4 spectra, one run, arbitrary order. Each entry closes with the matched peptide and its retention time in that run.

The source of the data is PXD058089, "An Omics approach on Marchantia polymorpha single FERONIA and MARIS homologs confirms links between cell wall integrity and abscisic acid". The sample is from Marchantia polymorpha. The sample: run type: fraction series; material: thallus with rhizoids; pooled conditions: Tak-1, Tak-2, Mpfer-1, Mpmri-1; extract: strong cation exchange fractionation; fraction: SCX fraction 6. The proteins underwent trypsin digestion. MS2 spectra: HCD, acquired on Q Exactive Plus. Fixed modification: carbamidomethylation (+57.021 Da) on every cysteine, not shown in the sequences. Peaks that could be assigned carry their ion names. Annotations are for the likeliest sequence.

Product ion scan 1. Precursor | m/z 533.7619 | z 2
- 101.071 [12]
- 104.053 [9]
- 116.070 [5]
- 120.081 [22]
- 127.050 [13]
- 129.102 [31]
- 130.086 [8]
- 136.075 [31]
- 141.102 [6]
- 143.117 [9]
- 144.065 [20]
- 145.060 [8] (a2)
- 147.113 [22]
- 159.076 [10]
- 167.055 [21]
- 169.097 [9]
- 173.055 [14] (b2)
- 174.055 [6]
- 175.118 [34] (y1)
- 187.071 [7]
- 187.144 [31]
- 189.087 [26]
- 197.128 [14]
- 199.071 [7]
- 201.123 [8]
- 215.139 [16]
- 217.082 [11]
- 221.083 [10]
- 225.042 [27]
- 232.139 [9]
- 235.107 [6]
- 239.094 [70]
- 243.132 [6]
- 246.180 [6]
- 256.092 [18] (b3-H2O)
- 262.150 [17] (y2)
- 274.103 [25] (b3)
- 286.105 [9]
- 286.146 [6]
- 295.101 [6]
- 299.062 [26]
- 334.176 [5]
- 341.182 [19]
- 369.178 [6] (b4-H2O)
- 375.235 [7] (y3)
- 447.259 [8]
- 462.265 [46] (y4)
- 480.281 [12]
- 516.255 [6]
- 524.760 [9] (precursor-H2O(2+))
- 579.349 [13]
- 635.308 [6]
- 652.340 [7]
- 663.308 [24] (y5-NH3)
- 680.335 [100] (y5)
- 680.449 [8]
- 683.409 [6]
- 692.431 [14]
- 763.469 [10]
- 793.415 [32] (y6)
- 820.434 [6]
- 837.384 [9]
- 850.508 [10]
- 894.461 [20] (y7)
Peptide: GDTLW[Dioxidation]SISR
Confidence: good
Eluted at 62.2 min

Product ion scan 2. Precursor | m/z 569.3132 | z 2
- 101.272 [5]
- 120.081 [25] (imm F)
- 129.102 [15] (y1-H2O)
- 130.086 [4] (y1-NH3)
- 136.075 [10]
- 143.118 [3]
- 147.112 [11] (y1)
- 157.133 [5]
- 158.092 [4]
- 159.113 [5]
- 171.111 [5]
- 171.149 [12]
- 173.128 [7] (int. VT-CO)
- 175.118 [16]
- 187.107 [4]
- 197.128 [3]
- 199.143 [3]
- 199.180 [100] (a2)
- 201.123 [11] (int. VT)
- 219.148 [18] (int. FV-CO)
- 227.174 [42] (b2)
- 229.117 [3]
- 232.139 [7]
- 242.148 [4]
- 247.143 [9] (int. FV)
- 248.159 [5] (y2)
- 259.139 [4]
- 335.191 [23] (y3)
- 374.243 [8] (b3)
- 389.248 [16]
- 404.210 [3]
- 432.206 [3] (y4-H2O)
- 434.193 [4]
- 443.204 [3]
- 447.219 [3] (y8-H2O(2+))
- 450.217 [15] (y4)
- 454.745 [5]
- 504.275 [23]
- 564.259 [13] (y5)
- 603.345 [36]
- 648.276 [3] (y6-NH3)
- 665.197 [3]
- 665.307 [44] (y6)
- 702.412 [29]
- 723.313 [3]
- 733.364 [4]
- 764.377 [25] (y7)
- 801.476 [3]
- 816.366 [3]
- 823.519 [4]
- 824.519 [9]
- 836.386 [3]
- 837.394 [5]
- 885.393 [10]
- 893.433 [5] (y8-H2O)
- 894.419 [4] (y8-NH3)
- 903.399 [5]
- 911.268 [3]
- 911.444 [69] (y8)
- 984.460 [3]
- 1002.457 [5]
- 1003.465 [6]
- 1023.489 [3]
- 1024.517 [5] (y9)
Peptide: LIFVTNN[Deamidated]STK
Confidence: firm
Eluted at 62.3 min

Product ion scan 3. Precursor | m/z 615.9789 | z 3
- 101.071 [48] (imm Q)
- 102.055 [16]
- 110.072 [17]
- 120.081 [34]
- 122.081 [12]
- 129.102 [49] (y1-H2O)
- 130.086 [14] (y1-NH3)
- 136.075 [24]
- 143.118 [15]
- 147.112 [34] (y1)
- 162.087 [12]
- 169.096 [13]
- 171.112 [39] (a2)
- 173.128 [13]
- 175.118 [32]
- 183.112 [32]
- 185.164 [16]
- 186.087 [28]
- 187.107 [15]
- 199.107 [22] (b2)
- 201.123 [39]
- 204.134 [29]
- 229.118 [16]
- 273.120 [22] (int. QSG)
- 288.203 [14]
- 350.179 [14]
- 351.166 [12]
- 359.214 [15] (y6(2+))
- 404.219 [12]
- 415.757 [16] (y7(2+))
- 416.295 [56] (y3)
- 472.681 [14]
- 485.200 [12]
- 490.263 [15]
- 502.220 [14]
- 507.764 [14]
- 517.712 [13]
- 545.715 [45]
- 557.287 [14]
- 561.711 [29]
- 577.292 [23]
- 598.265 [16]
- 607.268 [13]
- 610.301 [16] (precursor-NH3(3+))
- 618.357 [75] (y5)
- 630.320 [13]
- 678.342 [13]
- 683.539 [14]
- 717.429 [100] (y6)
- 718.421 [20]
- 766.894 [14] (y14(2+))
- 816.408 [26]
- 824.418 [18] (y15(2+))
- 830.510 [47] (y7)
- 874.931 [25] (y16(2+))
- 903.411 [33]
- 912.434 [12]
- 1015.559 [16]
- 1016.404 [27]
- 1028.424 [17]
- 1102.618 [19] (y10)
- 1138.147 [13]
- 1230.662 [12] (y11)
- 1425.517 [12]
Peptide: PTDNSTQSGQIVSDIRK
Confidence: firm
Eluted at 44.0 min

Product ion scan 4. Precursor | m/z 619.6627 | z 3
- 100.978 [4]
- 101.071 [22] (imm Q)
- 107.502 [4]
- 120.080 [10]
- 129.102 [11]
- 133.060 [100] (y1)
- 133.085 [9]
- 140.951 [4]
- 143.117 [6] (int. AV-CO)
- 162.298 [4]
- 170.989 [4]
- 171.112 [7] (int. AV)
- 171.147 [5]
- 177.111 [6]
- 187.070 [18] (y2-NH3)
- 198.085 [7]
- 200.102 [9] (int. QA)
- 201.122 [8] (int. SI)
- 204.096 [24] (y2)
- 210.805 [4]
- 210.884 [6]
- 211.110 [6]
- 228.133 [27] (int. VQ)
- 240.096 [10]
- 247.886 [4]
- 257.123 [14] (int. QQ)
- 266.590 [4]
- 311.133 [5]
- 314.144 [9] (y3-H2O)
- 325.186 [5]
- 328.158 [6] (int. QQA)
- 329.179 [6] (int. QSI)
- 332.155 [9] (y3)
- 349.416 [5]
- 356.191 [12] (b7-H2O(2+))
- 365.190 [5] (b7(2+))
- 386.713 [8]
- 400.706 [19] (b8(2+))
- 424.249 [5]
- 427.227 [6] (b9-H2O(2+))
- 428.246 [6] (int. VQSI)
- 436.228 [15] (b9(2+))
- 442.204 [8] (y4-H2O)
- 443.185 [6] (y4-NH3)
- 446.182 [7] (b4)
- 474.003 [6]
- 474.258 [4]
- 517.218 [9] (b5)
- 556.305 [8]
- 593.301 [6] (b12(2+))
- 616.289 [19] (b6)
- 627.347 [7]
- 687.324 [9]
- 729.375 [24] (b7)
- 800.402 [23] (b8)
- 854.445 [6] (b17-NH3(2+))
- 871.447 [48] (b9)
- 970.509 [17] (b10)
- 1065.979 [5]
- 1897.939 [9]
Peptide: SDKDAVLAAVQSIVQQAN
Confidence: firm
Eluted at 93.3 min